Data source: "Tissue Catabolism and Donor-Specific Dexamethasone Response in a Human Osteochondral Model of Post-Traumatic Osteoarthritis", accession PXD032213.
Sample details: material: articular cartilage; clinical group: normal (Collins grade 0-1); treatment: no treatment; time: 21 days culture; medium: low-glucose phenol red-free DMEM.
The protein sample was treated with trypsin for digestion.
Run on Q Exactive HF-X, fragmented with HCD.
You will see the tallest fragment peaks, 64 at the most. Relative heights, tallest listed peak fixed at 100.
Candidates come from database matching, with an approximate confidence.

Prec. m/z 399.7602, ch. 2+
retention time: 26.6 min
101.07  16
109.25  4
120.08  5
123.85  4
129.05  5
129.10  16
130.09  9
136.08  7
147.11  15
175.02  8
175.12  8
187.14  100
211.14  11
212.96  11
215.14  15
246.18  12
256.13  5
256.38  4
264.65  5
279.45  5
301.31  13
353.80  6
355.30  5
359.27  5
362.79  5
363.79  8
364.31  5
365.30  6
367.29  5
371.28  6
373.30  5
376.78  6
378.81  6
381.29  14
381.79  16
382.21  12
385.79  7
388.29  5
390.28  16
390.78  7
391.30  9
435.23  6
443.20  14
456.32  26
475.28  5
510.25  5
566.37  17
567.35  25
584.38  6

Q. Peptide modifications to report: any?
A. No, nothing to report.

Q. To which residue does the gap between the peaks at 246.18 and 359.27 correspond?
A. With a residue mass of 113.08, leucine or isoleucine (L/I) matches the gap of 113.09.

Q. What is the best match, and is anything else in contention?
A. TLQPLVK, 98%

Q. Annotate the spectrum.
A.
147.11,y1
246.18,y2
359.27,y3
456.32,y4
584.38,y5
215.14,b2
129.10,y1-H2O
130.09,y1-NH3
567.35,y5-NH3
187.14,a2
101.07,Q immonium